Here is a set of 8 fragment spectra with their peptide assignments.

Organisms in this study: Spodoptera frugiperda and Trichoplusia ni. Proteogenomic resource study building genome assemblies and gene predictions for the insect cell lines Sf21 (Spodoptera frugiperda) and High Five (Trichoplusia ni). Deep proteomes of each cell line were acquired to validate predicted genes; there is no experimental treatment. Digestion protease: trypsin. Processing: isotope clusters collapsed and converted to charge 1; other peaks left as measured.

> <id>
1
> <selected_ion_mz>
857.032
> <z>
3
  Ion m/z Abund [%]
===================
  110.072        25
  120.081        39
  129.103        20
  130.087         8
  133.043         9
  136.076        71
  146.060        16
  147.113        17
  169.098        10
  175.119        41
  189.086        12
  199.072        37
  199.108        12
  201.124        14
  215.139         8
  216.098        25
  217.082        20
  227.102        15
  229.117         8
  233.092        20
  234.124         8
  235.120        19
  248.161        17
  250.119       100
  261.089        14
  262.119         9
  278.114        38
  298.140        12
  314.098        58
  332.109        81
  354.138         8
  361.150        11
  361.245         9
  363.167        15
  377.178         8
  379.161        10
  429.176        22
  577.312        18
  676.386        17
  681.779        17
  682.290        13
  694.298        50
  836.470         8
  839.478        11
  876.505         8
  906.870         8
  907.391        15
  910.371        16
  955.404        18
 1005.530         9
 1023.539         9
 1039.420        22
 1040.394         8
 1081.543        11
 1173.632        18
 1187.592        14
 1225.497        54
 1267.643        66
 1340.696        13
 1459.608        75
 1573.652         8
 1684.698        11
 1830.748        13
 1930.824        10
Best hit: NYTNFVEQNPHWETDWMSDR (0.99)
Marked peaks: 110.07 [immonium H], 120.08 [immonium F], 136.08 [immonium Y], 175.12 [y1], 189.09 [internal TD-CO], 199.07 [internal TD-H2O], 201.12 [internal VE-CO], 216.10 [internal TN], 217.08 [internal TD], 229.12 [internal VE], 234.12 [internal NF-CO], 235.12 [internal PH], 250.12 [a2], 261.09 [b2-NH3], 262.12 [internal NF], 278.11 [b2], 361.15 [b3-H2O], 363.17 [internal TNF], 377.18 [y3], 379.16 [b3], 681.78 [y10 2+], 694.30 [y5], 906.87 [y14-H2O 2+], 910.37 [y7], 1039.42 [y8], 1225.50 [y9], 1459.61 [y11], 1573.65 [y12], 1830.75 [y14]

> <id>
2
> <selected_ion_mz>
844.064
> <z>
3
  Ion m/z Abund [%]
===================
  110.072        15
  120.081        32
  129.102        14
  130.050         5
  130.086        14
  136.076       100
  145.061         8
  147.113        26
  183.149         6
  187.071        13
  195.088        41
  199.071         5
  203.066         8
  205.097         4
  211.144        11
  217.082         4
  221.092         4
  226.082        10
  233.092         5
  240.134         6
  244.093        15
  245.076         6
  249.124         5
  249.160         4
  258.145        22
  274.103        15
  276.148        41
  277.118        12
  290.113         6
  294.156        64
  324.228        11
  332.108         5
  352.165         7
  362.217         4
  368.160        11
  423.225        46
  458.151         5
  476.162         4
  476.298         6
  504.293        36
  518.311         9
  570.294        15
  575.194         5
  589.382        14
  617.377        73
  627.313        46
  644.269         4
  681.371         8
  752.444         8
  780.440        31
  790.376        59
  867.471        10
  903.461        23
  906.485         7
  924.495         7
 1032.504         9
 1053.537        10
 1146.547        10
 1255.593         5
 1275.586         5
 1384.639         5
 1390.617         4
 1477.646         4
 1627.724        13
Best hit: HGVPLLYSGESDENEIYGFFEK (0.99)
Marked peaks: 110.07 [immonium H], 120.08 [immonium F], 129.10 [y1-H2O], 130.09 [y1-NH3], 136.08 [immonium Y], 145.06 [internal SG], 147.11 [y1], 183.15 [internal PL-CO], 187.07 [internal GE], 195.09 [b2], 199.07 [internal ES-H2O], 203.07 [internal SD], 205.10 [internal GF], 211.14 [internal PL], 217.08 [internal ES], 221.09 [internal YG], 226.08 [internal EN-H2O], 244.09 [internal EN], 245.08 [internal DE], 249.12 [internal FE-CO], 258.15 [y2-H2O], 274.10 [internal SGE], 276.15 [b3-H2O], 277.12 [internal FE], 294.16 [b3], 324.23 [internal PLL], 332.11 [internal ESD], 352.17 [internal GFF], 368.16 [internal YGF], 423.23 [y3], 476.30 [a5], 504.29 [b5], 570.29 [y4], 589.38 [a6], 617.38 [b6], 627.31 [y5], 752.44 [a7], 780.44 [b7], 790.38 [y6], 867.47 [b8], 903.46 [y7], 906.49 [b9-H2O], 924.50 [b9], 1032.50 [y8], 1053.54 [b10], 1146.55 [y9], 1255.59 [b12], 1275.59 [y10], 1384.64 [b13], 1390.62 [y11], 1477.65 [y12], 1627.72 [b15]

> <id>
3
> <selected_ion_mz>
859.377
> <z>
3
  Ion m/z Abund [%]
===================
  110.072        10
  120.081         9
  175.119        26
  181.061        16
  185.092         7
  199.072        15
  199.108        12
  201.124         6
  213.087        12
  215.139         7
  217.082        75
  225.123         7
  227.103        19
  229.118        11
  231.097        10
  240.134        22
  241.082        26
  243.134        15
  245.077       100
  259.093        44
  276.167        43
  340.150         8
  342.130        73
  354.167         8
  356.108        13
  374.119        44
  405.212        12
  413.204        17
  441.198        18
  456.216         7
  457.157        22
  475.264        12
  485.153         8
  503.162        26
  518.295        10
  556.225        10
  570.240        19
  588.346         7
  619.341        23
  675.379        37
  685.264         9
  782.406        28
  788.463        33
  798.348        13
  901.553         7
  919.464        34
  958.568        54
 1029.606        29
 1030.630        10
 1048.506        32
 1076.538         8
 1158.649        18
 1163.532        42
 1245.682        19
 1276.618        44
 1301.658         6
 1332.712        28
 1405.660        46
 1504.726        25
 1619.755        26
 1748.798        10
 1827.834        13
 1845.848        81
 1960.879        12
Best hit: DEEELDPEDVELDEHYTLETR (0.99)
Marked peaks: 110.07 [immonium H], 175.12 [y1], 185.09 [internal DP-CO], 199.11 [internal PE-CO], 201.12 [internal LD-CO], 213.09 [internal DP], 215.14 [internal TL], 217.08 [a2], 225.12 [internal EL-H2O], 227.10 [internal PE], 229.12 [internal LD], 231.10 [internal ET], 241.08 [internal EE-H2O], 243.13 [internal EL], 245.08 [b2], 259.09 [internal EE], 276.17 [y2], 342.13 [internal DPE], 356.11 [b3-H2O], 374.12 [b3], 405.21 [y3], 441.20 [internal PEDV], 457.16 [internal DPED], 485.15 [b4-H2O], 503.16 [b4], 518.30 [y4], 570.24 [internal PEDVE], 619.34 [y5], 782.41 [y6], 919.46 [y7], 1048.51 [y8], 1163.53 [y9], 1276.62 [y10], 1405.66 [y11], 1504.73 [y12], 1619.76 [y13], 1748.80 [y14], 1827.83 [y15-H2O], 1845.85 [y15], 1960.88 [y16]

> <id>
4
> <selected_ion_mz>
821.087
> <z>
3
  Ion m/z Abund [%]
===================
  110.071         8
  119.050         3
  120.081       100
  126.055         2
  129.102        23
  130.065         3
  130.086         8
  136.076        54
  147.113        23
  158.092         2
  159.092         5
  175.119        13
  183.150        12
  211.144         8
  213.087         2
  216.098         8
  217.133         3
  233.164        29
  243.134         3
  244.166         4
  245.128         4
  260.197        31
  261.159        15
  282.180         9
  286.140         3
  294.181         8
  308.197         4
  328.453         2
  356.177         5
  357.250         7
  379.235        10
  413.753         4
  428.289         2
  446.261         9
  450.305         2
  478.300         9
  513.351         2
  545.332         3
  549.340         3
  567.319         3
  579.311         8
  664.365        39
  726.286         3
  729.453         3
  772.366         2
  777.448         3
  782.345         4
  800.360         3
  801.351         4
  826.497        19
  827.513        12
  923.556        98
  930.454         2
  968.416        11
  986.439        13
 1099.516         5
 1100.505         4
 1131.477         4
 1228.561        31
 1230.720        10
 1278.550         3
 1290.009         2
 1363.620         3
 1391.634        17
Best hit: LFADESHWLEYFPPLAVADLK (0.99)
Marked peaks: 110.07 [immonium H], 120.08 [immonium F], 129.10 [y1-H2O], 130.09 [y1-NH3], 136.08 [immonium Y], 147.11 [y1], 159.09 [immonium W], 183.15 [internal PL-CO], 211.14 [internal PL], 217.13 [internal FP-CO], 233.16 [a2], 243.13 [internal LE], 245.13 [internal FP], 260.20 [y2], 261.16 [b2], 282.18 [internal PLA], 286.14 [internal VAD], 308.20 [internal PPL], 379.24 [internal PPLA], 413.75 [y8 2+], 446.26 [y4], 478.30 [internal PPLAV], 545.33 [y5], 549.34 [internal PPLAVA], 729.45 [y7], 772.37 [a7], 782.35 [b7-H2O], 800.36 [b7], 826.50 [y8], 923.56 [y9], 968.42 [b8-H2O], 986.44 [b8], 1099.52 [b9], 1228.56 [b10], 1391.63 [b11]

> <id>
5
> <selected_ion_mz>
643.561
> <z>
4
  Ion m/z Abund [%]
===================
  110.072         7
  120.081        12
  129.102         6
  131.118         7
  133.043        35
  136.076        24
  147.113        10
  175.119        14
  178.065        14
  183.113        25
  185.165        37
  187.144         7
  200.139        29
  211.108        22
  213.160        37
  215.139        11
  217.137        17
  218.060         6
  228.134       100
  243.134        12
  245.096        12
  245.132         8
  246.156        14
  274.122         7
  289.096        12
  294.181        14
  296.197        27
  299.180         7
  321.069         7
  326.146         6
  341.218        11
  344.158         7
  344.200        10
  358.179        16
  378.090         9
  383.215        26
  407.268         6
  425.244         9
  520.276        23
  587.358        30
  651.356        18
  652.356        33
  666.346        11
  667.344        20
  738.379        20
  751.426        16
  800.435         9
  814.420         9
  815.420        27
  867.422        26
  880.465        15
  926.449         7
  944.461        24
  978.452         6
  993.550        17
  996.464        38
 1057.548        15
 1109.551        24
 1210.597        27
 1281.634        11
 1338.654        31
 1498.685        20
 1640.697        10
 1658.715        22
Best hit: VLMLSGAGALC(+57.02)C(+57.02)GATLEEAFHHAR (0.99)
Marked peaks: 110.07 [immonium H], 120.08 [immonium F], 133.04 [immonium C(cam)], 175.12 [y1], 185.17 [a2], 213.16 [b2], 246.16 [y2], 289.10 [internal C(+57.02)GA], 344.20 [b3], 378.09 [internal C(+57.02)C(+57.02)G], 383.22 [y3], 520.28 [y4], 667.34 [y5], 738.38 [y6], 800.44 [b9], 867.42 [y7], 978.45 [y8-H2O], 996.46 [y8], 1109.55 [y9], 1210.60 [y10], 1281.63 [y11], 1338.65 [y12], 1498.69 [y13], 1640.70 [y14-H2O], 1658.72 [y14]

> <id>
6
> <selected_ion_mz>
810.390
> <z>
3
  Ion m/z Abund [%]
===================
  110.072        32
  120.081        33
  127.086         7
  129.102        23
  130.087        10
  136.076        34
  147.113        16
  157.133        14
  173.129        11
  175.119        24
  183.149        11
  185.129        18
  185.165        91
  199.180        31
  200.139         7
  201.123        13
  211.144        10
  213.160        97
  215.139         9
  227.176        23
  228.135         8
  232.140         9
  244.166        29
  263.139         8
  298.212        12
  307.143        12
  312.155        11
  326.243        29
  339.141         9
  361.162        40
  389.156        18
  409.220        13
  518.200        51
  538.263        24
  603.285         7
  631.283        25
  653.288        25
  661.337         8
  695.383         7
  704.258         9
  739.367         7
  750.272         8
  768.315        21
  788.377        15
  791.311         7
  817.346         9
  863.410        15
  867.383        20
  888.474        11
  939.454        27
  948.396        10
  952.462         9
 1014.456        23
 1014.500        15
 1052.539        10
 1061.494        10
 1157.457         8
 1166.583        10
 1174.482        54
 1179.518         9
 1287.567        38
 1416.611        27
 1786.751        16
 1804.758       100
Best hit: DRPNLVDELNTTLC(+57.02)GSDDGLPK (0.90)
Marked peaks: 129.10 [y1-H2O], 130.09 [y1-NH3], 147.11 [y1], 244.17 [y2], 695.38 [b6], 788.38 [y8], 939.45 [b8], 1052.54 [b9], 1061.49 [y10], 1166.58 [b10]

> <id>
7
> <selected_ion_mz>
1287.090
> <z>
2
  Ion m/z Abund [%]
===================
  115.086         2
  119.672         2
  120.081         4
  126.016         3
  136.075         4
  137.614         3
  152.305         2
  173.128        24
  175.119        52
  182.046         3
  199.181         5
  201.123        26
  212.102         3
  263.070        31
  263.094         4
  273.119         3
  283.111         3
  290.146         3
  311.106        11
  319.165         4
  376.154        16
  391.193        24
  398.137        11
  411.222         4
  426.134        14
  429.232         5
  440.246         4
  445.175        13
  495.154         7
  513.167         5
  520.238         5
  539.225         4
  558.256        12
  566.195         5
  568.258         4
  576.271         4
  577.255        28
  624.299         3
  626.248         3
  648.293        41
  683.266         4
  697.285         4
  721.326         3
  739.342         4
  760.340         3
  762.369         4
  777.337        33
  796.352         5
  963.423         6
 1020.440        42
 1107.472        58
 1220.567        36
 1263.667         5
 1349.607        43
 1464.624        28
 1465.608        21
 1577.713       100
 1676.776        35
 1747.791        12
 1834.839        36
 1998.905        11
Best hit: SLIDM(+15.99)YSAVLDELSGWEAGETDR (0.99)
Marked peaks: 136.08 [immonium Y], 173.13 [a2], 175.12 [y1], 201.12 [b2], 263.07 [internal DM(+15.99)], 273.12 [y2-NH3], 283.11 [internal M(+15.99)Y-CO], 290.15 [y2], 311.11 [internal M(+15.99)Y], 376.15 [internal IDM(+15.99)], 391.19 [y3], 398.14 [internal M(+15.99)YS], 411.22 [b4-H2O], 426.13 [internal DM(+15.99)Y], 429.23 [b4], 513.17 [internal DM(+15.99)YS], 520.24 [y4], 558.26 [b5-H2O], 576.27 [b5], 577.26 [y5], 648.29 [y6], 721.33 [b6-H2O], 739.34 [b6], 762.37 [b7-CH4SO], 777.34 [y7], 963.42 [y8], 1020.44 [y9], 1107.47 [y10], 1220.57 [y11], 1349.61 [y12], 1464.62 [y13], 1577.71 [y14], 1676.78 [y15], 1747.79 [y16], 1834.84 [y17]

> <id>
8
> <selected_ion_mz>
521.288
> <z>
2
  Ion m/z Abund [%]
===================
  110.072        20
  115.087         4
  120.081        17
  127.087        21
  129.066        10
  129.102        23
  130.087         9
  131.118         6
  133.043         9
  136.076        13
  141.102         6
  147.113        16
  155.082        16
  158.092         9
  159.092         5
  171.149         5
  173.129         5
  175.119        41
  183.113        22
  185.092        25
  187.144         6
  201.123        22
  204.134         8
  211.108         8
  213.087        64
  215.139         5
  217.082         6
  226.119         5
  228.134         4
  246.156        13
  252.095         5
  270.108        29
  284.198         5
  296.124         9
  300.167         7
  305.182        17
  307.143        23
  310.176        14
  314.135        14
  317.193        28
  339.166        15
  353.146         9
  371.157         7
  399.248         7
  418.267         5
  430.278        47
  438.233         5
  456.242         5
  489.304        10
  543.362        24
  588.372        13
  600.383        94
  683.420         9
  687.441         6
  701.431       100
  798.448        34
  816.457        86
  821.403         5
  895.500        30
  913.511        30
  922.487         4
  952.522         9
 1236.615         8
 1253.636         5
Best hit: AGPDTGLLAAR (0.99)
Marked peaks: 127.09 [internal GP-CO], 129.07 [b2], 155.08 [internal GP], 158.09 [y1-NH3], 175.12 [y1], 185.09 [internal PD-CO], 213.09 [internal PD], 217.08 [internal DT], 226.12 [b3], 246.16 [y2], 270.11 [internal GPD], 284.20 [internal GLL], 296.12 [internal PDT-H2O], 300.17 [y3-NH3], 314.14 [internal PDT], 317.19 [y3], 371.16 [internal GPDT], 430.28 [y4], 543.36 [y5], 600.38 [y6], 683.42 [y7-H2O], 701.43 [y7], 798.45 [y8-H2O], 816.46 [y8], 895.50 [y9-H2O], 913.51 [y9], 952.52 [y10-H2O]